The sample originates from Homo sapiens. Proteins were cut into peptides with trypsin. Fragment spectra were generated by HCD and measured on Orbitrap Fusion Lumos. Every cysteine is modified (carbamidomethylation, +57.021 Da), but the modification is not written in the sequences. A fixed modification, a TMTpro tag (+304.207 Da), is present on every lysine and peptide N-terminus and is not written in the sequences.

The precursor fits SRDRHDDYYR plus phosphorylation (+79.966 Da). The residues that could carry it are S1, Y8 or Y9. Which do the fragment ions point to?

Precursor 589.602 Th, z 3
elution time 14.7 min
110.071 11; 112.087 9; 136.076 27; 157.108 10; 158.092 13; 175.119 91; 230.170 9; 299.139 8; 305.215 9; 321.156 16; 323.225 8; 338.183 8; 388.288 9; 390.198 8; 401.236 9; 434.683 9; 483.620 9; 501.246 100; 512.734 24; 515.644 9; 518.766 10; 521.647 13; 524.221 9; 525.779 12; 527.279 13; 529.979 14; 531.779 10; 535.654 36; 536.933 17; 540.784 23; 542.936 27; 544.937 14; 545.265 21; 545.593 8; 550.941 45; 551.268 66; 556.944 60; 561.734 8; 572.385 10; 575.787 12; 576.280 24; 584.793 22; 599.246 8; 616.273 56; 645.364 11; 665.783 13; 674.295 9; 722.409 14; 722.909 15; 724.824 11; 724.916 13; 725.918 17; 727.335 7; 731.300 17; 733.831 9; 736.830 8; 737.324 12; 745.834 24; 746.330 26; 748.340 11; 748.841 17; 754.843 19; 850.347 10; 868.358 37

Site = S1; peptide = S[+79.9663]RDRHDDYYR. What is seen for y3 at 501.246, y4 at 616.273 and y6 at 868.358 fits S1 and does not fit Y8. S1, not Y9, is consistent with y3 at 501.246, y4 at 616.273 and y6 at 868.358.

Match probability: 0.99
Peak identities: 501.25 y3 | 175.12 y1 | 556.94 prec-H3PO4+++ | 616.27 y4 | 868.36 y6 | 136.08 Y immonium | 512.73 y7++ | 584.79 b7-H3PO4++ | 731.30 y5 | 321.16 y2-NH3 | 158.09 y1-NH3 | 527.28 b6-H3PO4++ | 645.36 b3-H3PO4 | 110.07 H immonium | 157.11 y1-H2O | 850.35 y6-H2O | 434.68 y6++ | 112.09 R-NH3 immonium | 305.22 tag ion | 401.24 b4-H3PO4++ | 524.22 internal-DRHD | 561.73 y8-NH3++ | 599.25 y4-NH3 | 338.18 y2